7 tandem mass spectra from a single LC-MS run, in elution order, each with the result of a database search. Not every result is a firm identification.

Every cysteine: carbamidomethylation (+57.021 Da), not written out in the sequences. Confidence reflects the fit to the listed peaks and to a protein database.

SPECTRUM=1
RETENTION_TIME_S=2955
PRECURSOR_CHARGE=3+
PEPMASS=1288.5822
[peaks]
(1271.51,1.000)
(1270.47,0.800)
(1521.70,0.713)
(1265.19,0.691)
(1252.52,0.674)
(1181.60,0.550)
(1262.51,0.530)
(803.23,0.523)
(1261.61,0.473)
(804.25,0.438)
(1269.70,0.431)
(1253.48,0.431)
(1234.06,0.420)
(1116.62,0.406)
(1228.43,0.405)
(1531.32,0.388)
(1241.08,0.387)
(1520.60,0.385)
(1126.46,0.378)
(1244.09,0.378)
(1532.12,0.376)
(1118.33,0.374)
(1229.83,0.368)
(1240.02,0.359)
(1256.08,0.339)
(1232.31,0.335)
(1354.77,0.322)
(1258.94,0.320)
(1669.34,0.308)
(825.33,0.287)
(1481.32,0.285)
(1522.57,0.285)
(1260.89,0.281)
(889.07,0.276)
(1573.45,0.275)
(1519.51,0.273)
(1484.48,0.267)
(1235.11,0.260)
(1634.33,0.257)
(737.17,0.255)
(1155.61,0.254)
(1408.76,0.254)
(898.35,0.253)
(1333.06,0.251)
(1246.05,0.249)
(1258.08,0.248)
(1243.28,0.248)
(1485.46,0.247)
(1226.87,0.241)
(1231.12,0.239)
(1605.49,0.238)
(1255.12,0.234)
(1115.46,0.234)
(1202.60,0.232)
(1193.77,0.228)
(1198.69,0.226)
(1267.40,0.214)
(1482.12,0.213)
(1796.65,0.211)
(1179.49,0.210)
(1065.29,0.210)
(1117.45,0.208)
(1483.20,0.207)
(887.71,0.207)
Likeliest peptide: AVVEEAVEAKEEAEQPTEEPAAEEASSEVPAEKTEE with a sodium ion in place of a proton (+21.982 Da); the site is not settled - 40%
Fragment annotation: y7 (803.23); y10 (1118.33); y15 (1605.49); y17^2+ (887.71); y21^2+ (1115.46); y22^2+ (1179.49); y23^2+ (1244.09); y28^2+ (1519.51); y35^3+ (1265.19); b9 (898.35); b11 (1155.61); b23^2+ (1229.83); b29^2+ (1531.32)

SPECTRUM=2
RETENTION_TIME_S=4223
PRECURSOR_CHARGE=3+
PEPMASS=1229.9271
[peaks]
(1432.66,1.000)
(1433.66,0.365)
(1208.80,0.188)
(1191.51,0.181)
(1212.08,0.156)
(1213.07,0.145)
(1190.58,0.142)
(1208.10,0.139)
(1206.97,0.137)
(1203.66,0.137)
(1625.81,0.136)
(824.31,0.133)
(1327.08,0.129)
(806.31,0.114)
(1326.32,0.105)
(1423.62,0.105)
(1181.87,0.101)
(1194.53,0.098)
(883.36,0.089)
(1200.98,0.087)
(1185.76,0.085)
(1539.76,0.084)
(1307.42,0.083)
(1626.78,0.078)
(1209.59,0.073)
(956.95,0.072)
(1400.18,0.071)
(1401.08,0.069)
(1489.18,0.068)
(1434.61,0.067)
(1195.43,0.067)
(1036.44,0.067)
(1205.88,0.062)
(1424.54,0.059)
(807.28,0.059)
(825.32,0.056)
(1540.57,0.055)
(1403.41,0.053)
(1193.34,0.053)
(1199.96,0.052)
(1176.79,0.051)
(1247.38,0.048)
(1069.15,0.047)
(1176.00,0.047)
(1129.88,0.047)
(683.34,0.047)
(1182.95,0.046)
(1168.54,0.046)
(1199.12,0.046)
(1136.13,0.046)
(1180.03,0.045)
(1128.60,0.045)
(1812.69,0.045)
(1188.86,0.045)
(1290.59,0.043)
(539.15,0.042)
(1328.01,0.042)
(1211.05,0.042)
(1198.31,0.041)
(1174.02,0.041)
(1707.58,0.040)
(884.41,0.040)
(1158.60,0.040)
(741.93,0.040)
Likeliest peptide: APIGVGDTIPDGTLPYFDENDQM(+15.99)QN(+0.98)VSIHSLAAGK - 40%; APIGVGDTIPDGTLPYFDEN(+0.98)DQM(+15.99)QNVSIHSLAAGK - 15%; APIGVGDTIPDGTLPYFDENDQM(+15.99)Q(+0.98)NVSIHSLAAGK - 15%; APIGVGDTIPDGTLPYFDENDQM(+15.99)QNVSIHSLAAGK isolated at M+1 - 10%
Fragment annotation for the first candidate: y7 (683.34); y9 (883.36); y21^2+ (1191.51); y22^2+ (1247.38); y24^2+ (1327.08); y26^2+ (1432.66); y27^2+ (1489.18); y28^2+ (1539.76); y30^2+ (1625.81); b9 (824.31); b11 (1036.44); b13 (1194.53); b14 (1307.42); b22^2+ (1158.60); y21-H2O^2+ (1181.87); y26-H2O^2+ (1423.62); b9-H2O (806.31); b9-H2O M+1 (807.28); b9 M+1 (825.32); y9 M+1 (884.41); b13 M+1 (1195.43)

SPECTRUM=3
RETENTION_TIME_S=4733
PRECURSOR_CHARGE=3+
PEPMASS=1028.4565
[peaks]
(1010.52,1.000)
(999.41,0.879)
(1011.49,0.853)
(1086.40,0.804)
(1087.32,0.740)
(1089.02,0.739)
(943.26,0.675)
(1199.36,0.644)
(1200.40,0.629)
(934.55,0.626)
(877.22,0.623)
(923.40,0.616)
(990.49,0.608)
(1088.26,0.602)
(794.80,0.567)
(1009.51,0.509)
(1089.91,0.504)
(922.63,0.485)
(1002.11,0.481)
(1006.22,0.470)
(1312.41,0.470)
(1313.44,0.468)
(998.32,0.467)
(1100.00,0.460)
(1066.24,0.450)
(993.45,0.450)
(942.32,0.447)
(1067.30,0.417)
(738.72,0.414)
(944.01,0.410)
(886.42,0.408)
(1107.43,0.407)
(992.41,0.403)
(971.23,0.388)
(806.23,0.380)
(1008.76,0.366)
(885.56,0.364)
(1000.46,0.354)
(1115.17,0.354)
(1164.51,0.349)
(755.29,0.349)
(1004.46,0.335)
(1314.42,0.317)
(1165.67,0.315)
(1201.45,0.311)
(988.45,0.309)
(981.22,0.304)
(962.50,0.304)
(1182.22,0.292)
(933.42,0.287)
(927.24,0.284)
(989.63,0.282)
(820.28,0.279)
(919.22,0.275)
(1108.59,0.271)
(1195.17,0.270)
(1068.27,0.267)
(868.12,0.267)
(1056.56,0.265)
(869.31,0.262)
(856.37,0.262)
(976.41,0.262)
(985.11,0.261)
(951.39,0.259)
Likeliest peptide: LFFHDCFVN(+0.98)GCDASVLLDDTSSFTGEK isolated at M+1 - 85%
Molecular formula: C135H196N32O47S2 | Bond coverage: 9 of 26
Fragment annotation: y7 (755.29); y8 (856.37); y9 (971.23); y10 (1086.40); y11 (1199.36); y12 (1312.41); y18^2+ (951.39); y19^2+ (1008.76); b6 (820.28); b8 (1066.24); b16^2+ (942.32); b18^2+ (1056.56); b20^2+ (1164.51); b16-H2O^2+ (933.42); y12 M+1 (1313.44)

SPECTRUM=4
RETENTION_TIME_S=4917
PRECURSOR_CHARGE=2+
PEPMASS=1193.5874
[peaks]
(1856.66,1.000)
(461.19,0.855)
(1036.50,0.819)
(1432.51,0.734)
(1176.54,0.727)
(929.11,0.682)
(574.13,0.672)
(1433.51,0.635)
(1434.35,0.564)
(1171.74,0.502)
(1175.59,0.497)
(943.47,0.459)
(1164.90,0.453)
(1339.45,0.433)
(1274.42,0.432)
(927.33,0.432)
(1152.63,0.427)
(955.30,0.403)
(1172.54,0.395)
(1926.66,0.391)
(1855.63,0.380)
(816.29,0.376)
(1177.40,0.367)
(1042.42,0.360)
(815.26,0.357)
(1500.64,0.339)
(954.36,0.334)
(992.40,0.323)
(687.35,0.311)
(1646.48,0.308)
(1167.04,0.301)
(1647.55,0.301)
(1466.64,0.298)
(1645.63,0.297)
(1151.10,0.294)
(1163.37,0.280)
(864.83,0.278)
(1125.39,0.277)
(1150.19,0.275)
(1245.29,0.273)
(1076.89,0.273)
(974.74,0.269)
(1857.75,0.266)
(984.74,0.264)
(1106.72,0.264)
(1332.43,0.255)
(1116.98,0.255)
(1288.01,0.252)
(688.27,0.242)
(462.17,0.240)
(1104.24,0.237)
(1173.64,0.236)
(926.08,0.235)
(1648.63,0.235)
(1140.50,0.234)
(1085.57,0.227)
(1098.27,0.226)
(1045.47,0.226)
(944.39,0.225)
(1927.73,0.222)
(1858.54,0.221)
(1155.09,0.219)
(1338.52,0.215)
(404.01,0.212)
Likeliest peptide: DTVSQPINVTCEVQQLLGN(+0.98)NR - 50%; DTVSQPINVTCEVQQLLGNN(+0.98)R - 50%
These differ only in where the modification sits.
Fragment annotation for the first candidate: y3 (404.01); y4 (461.19); y5 (574.13); y6 (687.35); y7 (815.26); y8 (943.47); y9 (1042.42); y10 (1171.74); y12 (1432.51); y14 (1645.63); y16 (1855.63); y17^2+ (992.40); y19^2+ (1085.57); b9 (954.36); y4 M+1 (462.17); y8 M+1 (944.39); y12 M+1 (1433.51); y14 M+1 (1646.48)

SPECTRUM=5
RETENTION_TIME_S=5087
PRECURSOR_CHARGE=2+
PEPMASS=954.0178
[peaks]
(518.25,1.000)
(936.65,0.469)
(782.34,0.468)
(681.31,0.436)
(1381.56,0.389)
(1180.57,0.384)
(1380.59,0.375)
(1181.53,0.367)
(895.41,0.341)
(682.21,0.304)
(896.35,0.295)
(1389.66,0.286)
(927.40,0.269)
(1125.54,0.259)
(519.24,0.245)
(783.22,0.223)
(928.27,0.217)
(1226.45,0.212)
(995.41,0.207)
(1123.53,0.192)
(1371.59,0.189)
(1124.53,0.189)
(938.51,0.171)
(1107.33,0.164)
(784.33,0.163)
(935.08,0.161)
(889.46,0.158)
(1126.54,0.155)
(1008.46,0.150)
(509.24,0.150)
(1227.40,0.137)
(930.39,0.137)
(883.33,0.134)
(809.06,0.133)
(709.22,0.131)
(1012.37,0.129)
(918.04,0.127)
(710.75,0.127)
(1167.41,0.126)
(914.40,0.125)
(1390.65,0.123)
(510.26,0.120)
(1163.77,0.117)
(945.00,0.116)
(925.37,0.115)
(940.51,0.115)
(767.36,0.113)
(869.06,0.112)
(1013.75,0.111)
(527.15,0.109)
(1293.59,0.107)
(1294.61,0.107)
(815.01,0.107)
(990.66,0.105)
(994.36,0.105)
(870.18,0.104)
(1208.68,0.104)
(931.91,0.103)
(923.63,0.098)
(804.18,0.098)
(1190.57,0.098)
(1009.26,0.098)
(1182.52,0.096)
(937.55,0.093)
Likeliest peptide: EAVNISLGN(+0.98)LLTYPFVR - 98%
Molecular formula: C88H139N21O26 | Bond coverage: 10 of 16
Fragment annotation: y4 (518.25); y5 (681.31); y6 (782.34); y7 (895.41); y8 (1008.46); y9 (1123.53); y10 (1180.57); y11 (1293.59); y12 (1380.59); y16^2+ (889.46); b5 (527.15); b10 (1012.37); b11 (1125.54); b13 (1389.66); b5-H2O (509.24); b7-H2O (709.22); b8-NH3 (767.36); b10-H2O (994.36); b10-NH3 (995.41); b12-H2O (1208.68); b13-H2O (1371.59); parent-H2O^2+ (945.00); y4 M+1 (519.24); y6 M+1 (783.22); y8 M+1 (1009.26); b11 M+1 (1126.54); y11 M+1 (1294.61); y12 M+1 (1381.56); b13 M+1 (1390.65)

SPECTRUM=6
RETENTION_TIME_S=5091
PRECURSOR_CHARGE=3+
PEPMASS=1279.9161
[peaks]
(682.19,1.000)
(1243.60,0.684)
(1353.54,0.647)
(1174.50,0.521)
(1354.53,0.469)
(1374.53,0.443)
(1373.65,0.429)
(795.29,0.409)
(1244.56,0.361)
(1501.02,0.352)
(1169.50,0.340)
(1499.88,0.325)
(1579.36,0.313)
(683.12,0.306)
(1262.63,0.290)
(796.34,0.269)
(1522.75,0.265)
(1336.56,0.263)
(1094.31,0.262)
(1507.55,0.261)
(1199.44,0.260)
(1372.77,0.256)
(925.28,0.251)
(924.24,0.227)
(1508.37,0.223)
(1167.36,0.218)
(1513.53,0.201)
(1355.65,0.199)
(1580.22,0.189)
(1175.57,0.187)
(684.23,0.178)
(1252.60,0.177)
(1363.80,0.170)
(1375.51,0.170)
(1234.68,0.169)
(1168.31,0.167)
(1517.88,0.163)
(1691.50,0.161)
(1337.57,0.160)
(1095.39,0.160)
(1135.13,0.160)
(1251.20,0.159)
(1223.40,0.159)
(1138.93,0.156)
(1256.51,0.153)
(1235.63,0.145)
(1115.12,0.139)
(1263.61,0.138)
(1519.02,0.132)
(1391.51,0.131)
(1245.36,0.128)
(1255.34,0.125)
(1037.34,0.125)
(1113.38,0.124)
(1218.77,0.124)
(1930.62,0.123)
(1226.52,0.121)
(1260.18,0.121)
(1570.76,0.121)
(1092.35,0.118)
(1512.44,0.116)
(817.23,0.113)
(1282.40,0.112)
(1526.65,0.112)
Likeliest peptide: LIGPN(+0.98)GEENEIDAPDDSYILDSAENAGLELPYSCR - 50%; LIGPNGEEN(+0.98)EIDAPDDSYILDSAENAGLELPYSCR - 20%; LIGPNGEENEIDAPDDSYILDSAEN(+0.98)AGLELPYSCR - 15%
These differ only in where the modification sits.
Fragment annotation for the first candidate: y6 (795.29); y7 (924.24); y8 (1037.34); y9 (1094.31); b9 (925.28); b11 (1167.36); b12 (1282.40); b13 (1353.54); b18 (1930.62); b26^2+ (1372.77); y12-NH3 (1391.51); y5 or b7 (682.19); y24^2+ or b13-NH3 (1336.56); y6 M+1 (796.34); y9 M+1 (1095.39); b11 M+1 (1168.31); b13 M+1 (1354.53)

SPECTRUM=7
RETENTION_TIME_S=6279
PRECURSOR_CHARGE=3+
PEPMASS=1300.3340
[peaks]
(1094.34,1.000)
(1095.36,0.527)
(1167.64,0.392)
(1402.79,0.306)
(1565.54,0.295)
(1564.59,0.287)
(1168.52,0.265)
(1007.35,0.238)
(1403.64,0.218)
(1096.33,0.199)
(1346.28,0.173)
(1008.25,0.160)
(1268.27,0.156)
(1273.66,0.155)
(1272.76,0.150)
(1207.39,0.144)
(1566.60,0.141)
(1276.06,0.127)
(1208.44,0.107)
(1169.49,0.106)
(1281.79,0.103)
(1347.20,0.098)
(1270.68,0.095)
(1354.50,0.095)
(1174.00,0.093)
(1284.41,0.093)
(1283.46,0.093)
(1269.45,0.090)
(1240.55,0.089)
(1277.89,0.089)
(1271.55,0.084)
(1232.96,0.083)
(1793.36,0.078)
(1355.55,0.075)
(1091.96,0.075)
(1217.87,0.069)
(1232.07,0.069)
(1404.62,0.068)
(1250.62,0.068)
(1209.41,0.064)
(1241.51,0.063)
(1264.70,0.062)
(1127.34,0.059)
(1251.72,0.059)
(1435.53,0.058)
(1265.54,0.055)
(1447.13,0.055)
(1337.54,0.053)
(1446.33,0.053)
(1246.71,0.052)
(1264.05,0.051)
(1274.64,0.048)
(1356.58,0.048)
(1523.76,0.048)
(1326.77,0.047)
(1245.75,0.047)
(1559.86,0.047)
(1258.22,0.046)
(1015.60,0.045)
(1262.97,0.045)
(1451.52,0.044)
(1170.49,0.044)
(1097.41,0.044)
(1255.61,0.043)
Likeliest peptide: SAGVPVILDAGGMDAPLPPELLSYVDILSPNESELYR isolated at M+1 - 90%
Molecular formula: C175H277N41O57S | Bond coverage: 9 of 36
Fragment annotation: y8 (1007.35); y9 (1094.34); y10 (1207.39); y12 (1435.53); y20^2+ (1167.64); y22^2+ (1272.76); y28^2+ (1523.76); b14 (1283.46); b15 (1354.50); b16 (1451.52); b17 (1564.59); b25^2+ (1232.07); b27^2+ (1346.28); b28^2+ (1402.79); b23-H2O^2+ (1091.96); y8 M+1 (1008.25); y9 M+1 (1095.36); y10 M+1 (1208.44); b14 M+1 (1284.41); b15 M+1 (1355.55); b17 M+1 (1565.54)

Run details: Untargeted LC-MS runs of samples labelled Opuntia (prickly pear cactus), in two groups coded E and EndoR that were acquired on different occasions. Enzyme used for proteolysis: trypsin. Fragmentation technique: CID. Low-resolution MS/MS; allow 0.5 m/z on fragment masses.